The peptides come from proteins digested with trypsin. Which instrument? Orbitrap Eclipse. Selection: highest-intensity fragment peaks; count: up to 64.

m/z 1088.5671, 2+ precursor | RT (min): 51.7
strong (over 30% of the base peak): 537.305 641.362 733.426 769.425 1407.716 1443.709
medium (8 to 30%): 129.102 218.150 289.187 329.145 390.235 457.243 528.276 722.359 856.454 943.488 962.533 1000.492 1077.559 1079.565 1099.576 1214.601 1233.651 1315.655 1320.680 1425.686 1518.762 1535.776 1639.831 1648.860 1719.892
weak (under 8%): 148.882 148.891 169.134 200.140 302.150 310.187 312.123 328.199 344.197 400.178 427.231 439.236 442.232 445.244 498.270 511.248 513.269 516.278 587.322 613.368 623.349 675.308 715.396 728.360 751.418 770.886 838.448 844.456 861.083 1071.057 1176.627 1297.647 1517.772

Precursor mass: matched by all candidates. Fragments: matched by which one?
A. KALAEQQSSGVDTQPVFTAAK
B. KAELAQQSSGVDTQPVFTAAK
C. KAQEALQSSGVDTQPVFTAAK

Select C (KAQEALQSSGVDTQPVFTAAK). Series b and y, matched ions: 25 for A, 25 for B and 29 for C.

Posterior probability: 99%
Annotation: 129.102 = y1-H2O, 200.140 = b2, 218.150 = y2, 289.187 = y3, 310.187 = b3-H2O, 328.199 = b3, 329.145 = int. AQE, 344.197 = int. PVF, 390.235 = y4, 439.236 = b4-H2O, 442.232 = int. QEAL, 445.244 = int. PVFT, 457.243 = b4, 511.248 = b5-NH3, 528.276 = b5, 537.305 = y5, 587.322 = int. PVFTAA, 613.368 = a6, 623.349 = b6-H2O, 641.362 = b6, 722.359 = b14++, 733.426 = y7, 751.418 = b7-H2O, 769.425 = b7, 770.886 = b15++, 838.448 = b8-H2O, 844.456 = y8-NH3, 856.454 = b8, 943.488 = b9, 962.533 = y9, 1077.559 = y10, 1079.565 = prec-H2O++, 1099.576 = b11, 1176.627 = y11, 1214.601 = b12, 1233.651 = y12, 1297.647 = b13-H2O, 1315.655 = b13, 1320.680 = y13, 1407.716 = y14, 1443.709 = b14, 1517.772 = y15-H2O, 1535.776 = y15, 1639.831 = b16, 1648.860 = y16, 1719.892 = y17